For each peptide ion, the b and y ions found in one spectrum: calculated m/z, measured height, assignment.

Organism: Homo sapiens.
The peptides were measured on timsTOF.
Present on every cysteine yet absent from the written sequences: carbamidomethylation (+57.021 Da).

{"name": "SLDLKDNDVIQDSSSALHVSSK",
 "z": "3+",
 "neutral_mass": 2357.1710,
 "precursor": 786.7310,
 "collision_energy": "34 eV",
 "peaks": [[316.150, 32, "b3"], [420.245, 29, "y4"], [429.234, 61, "b4"], [458.248, 76, "y9^2"], [557.293, 37, "b10^2"], [557.304, 37, "y5"], [557.329, 59, "b5"], [621.322, 11, "b11^2"], [623.307, 52, "y12^2"], [741.425, 40, "y7"], [786.399, 100, "b7"], [901.426, 41, "b8"], [901.444, 14, "b17^2"], [915.489, 19, "y9"], [965.479, 18, "y18^2"], [1000.495, 20, "b9"], [1002.521, 33, "y10"], [1022.021, 39, "y19^2"], [1079.535, 46, "y20^2"], [1106.540, 28, "b21^2"], [1113.579, 40, "b10"], [1117.548, 17, "y11"], [1245.607, 19, "y12"]]}

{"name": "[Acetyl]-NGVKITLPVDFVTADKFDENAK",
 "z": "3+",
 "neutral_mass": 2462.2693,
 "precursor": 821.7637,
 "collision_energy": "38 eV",
 "peaks": [[461.235, 39, "y4"], [540.308, 100, "b10^2"], [576.262, 46, "y5"], [613.843, 38, "b11^2"], [619.307, 71, "y11^2"], [655.377, 20, "b6"], [663.377, 95, "b12^2"], [723.331, 54, "y6"], [768.461, 28, "b7"], [851.426, 20, "y7"], [955.481, 40, "y17^2"], [964.583, 41, "b9"], [966.453, 93, "y8"], [1037.490, 43, "y9"], [1066.549, 31, "b19^2"], [1079.609, 17, "b10"], [1138.537, 64, "y10"], [1237.606, 30, "y11"]]}

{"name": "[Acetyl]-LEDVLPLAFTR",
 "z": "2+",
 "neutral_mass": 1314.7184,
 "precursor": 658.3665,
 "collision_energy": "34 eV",
 "peaks": [[276.167, 11, "y2"], [285.145, 20, "b2"], [400.171, 58, "b3"], [423.235, 5, "y3"], [494.272, 8, "y4"], [499.240, 45, "b4"], [607.356, 4, "y5"], [612.324, 15, "b5"], [704.409, 100, "y6"], [817.493, 17, "y7"], [916.561, 5, "y8"], [1031.588, 8, "y9"], [1160.631, 5, "y10"]]}